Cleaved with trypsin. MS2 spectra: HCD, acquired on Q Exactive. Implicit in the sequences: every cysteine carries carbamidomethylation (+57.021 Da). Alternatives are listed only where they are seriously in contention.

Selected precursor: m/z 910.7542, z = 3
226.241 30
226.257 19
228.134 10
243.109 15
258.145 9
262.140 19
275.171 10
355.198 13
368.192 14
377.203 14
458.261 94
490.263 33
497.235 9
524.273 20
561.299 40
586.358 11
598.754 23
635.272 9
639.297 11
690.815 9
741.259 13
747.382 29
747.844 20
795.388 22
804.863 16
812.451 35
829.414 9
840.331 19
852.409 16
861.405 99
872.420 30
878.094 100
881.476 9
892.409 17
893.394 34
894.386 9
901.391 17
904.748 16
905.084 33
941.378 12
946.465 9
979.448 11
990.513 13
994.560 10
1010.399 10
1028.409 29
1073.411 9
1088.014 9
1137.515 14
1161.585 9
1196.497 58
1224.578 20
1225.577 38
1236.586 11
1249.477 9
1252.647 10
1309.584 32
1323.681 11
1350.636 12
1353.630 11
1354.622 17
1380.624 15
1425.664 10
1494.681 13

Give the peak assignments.
p-H3PO4+++ = 878.094, y4 = 458.261, b12 = 1196.497, y7 = 812.451, p-NH3+++ = 905.084, b13 = 1309.584, b10 = 1028.409, b12++ = 598.754, y2 = 262.140, b8 = 840.331, p-H2O+++ = 904.748, b14 = 1380.624, ANG internal = 243.109, b7 = 741.259, PEK internal = 355.198, b9 = 941.378, y12 = 1350.636, y5 = 586.358, y8 = 979.448, y11 = 1236.586, y13-H3PO4 = 1323.681, y12-H3PO4 = 1252.647, b10-H2O = 1010.399, y9-H3PO4 = 994.560, y8-H3PO4 = 881.476, b14++ = 690.815, b22-H3PO4++ = 1088.014, EK internal = 258.145

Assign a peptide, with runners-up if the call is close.
DAACEGHVTSPAIANGSLS[Phospho]PEKPVDK [99%]